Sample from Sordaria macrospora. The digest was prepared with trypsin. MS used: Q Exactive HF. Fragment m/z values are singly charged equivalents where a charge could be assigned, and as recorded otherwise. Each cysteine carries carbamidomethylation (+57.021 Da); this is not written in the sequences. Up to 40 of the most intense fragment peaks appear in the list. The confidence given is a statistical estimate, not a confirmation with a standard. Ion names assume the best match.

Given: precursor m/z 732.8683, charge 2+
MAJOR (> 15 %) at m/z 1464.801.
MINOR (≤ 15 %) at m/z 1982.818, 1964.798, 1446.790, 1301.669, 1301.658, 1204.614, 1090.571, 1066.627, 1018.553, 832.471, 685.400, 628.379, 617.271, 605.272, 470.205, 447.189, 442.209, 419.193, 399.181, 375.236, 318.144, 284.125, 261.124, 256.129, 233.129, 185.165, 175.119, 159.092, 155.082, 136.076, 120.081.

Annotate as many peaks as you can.
Imm-F (120.081); Imm-Y (136.076); Imm-W (159.092); y1 (175.119); a2 (233.129); b2 (261.124); internal PGE (284.125); b3 (318.144); a4 (419.193); b4 (447.189); internal PGEW (470.205); internal PGEWF (617.271); y6 (628.379); y7 (685.400); y8 (832.471); y9 (1018.553); y11 (1204.614); y12 (1301.669)

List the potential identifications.
* YPGEWFGPLATAR [near certain, 99%]

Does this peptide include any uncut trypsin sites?
Zero.